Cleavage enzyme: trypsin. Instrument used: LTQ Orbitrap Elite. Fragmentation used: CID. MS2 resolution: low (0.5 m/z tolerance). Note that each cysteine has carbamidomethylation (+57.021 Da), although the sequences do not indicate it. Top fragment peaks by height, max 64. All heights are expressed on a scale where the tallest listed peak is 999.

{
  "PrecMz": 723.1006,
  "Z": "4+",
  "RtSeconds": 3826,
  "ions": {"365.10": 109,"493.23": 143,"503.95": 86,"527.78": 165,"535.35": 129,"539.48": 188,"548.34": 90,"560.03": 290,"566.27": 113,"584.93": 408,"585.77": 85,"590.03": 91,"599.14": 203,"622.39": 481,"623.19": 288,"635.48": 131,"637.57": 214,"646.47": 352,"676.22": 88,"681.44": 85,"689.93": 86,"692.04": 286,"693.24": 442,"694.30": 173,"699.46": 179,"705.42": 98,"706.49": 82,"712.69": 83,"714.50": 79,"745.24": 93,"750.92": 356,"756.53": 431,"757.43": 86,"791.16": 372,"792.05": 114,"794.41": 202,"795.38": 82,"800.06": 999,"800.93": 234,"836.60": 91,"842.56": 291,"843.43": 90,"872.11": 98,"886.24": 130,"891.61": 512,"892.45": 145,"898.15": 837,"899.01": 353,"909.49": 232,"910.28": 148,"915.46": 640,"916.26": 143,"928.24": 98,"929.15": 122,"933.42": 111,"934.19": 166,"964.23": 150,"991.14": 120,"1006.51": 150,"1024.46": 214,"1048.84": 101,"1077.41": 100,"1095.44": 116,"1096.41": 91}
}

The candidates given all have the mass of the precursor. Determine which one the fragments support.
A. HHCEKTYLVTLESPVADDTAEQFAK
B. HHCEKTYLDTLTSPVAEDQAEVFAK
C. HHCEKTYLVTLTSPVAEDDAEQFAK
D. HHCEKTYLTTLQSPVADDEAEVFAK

Which one? A, HHCEKTYLVTLESPVADDTAEQFAK.

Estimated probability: 0.99
Peak assignments:
365.10  y3
493.23  y4
622.39  y5
693.24  y6
794.41  y7
909.49  y8
1024.46  y9
1095.44  y10
646.47  y12++
689.93  y13++
535.35  b8++
584.93  b9++
635.48  b10++
756.53  b12++
800.06  b13++
898.15  b15++
933.42  b16++
991.14  b17++
891.61  b23+++
915.46  b24+++
791.16  b13-H2O++
1048.84  b18++ or y19++
694.30  y6 isotope
795.38  y7 isotope
1096.41  y10 isotope